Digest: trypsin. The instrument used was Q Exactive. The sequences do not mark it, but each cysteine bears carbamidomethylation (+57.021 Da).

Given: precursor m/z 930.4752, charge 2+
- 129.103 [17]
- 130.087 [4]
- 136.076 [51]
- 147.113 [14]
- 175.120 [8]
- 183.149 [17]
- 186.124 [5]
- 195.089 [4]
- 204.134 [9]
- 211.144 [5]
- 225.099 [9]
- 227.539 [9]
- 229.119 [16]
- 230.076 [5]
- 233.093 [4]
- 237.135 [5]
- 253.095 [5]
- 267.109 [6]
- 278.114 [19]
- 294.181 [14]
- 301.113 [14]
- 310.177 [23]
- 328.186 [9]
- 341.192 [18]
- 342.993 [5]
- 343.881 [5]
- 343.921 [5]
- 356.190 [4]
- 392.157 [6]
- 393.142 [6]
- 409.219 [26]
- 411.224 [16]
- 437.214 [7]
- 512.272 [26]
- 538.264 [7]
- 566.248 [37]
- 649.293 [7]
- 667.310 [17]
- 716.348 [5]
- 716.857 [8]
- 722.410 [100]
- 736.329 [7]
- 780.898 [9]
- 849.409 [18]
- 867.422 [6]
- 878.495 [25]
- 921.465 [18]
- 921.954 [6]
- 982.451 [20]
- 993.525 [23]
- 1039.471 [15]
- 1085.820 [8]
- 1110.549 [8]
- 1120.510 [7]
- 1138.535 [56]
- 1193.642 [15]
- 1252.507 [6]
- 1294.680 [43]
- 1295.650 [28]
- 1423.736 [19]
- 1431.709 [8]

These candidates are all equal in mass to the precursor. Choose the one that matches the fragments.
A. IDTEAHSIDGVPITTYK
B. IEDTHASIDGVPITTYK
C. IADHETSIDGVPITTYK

Chosen: C (IADHETSIDGVPITTYK).

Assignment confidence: firm
Identified fragments: 129.103 y1-H2O+ | 130.087 y1-NH3+ | 136.076 immonium Y | 147.113 y1+ | 183.149 internal PI-CO | 211.144 internal PI | 225.099 internal DH-CO | 229.119 internal ID | 253.095 internal DH | 267.109 internal HE | 310.177 y2+ | 409.219 a4+ | 411.224 y3+ | 437.214 b4+ | 512.272 y4+ | 538.264 a5+ | 566.248 b5+ | 649.293 b6-H2O+ | 667.310 b6+ | 722.410 y6+ | 736.329 b7-H2O+ | 780.898 y14++ | 849.409 b8-H2O+ | 867.422 b8+ | 878.495 y8+ | 921.465 parent-H2O++ | 921.954 parent-NH3++ | 982.451 b9+ | 993.525 y9+ | 1039.471 b10+ | 1110.549 a11+ | 1138.535 b11+ | 1193.642 y11+ | 1294.680 y12+ | 1423.736 y13+ | 1431.709 b14-H2O+